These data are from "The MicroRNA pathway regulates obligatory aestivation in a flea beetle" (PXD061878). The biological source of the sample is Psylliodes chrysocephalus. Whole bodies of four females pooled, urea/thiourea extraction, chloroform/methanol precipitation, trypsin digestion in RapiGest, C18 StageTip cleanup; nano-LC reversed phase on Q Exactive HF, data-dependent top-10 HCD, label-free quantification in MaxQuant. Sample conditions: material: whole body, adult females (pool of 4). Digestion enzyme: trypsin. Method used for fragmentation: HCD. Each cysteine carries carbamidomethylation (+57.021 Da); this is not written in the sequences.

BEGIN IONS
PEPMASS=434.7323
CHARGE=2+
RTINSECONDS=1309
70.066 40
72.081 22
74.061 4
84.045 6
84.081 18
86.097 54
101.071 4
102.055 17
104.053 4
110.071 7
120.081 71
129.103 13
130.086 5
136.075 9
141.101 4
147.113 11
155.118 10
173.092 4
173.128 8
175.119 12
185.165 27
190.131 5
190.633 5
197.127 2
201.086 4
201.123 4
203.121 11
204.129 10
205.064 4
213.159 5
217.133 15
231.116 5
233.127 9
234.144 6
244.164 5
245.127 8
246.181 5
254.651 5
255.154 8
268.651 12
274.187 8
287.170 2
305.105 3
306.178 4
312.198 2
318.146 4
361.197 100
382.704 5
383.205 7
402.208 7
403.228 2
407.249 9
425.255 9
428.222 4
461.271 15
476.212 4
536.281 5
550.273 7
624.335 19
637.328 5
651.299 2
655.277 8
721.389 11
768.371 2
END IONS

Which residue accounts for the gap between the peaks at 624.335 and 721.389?
The gap is 97.054, which matches proline (P), residue mass 97.053.

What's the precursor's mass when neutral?
867.450 Da, from (m/z − 1.00728) × 2.

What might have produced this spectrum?
FPYSQVK
Match probability: 95%

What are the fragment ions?
70.07: immonium P, 72.08: immonium V, 84.05: immonium Q-17, 84.08: immonium K-17, 101.07: immonium Q, 120.08: immonium F, 129.10: y1-18, 130.09: y1-17, 136.08: immonium Y, 147.11: y1, 217.13: a2, 245.13: b2, 246.18: y2, 361.20: y6^2, 461.27: y4, 476.21: int. PYSQ, 624.34: y5, 721.39: y6